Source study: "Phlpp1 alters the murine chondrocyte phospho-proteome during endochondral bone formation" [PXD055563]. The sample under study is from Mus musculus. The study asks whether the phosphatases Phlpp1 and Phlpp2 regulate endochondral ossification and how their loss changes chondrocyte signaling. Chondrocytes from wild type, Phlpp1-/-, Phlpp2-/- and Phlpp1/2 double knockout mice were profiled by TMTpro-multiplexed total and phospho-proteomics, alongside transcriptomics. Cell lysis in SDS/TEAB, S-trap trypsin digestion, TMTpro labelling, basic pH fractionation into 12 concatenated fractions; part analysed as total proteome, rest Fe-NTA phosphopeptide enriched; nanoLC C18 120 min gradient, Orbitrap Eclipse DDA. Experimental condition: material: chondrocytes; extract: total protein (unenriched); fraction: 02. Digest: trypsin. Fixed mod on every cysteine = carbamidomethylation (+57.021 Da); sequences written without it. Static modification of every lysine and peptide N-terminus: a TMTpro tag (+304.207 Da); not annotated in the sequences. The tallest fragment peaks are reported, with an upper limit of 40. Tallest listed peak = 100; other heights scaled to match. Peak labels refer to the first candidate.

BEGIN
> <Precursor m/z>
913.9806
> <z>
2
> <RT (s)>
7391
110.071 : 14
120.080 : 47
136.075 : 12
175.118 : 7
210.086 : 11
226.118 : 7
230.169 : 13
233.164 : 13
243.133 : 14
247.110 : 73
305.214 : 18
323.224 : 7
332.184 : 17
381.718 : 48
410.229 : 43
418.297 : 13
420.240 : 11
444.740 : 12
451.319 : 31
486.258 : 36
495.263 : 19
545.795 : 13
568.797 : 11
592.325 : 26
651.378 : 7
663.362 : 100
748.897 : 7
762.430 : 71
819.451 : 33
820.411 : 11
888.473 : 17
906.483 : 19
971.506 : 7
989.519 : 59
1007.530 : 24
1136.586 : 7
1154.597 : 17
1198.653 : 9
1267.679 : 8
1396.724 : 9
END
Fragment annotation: 247.110 [y2], 592.325 [b3], 663.362 [b4], 762.430 [b5], 819.451 [b6], 906.483 [b7], 1007.530 [b8], 1154.597 [b9], 1267.679 [b10], 1396.724 [b11], 888.473 [b7-H2O], 989.519 [b8-H2O], 1136.586 [b9-H2O], 243.133 [LE internal], 120.080 [immonium F], 305.214 [intact tag]
Call: GTEAVGSTFLEAIPM, probability 99%
Modified residues: only the fixed ones | Chemical formula: C75[13C]7H132N16[15N]2O26S | Precursor error: +0.5 ppm | Bond coverage: 10 of 14 | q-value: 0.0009 | From protein: Alpha-1-antiproteinase (SERPINA1, P34955) | Species: Bos taurus | Cleavage: one end was not made by the enzyme | Residues whose order the peaks leave open: G1-E3, A12-I13, P14-M15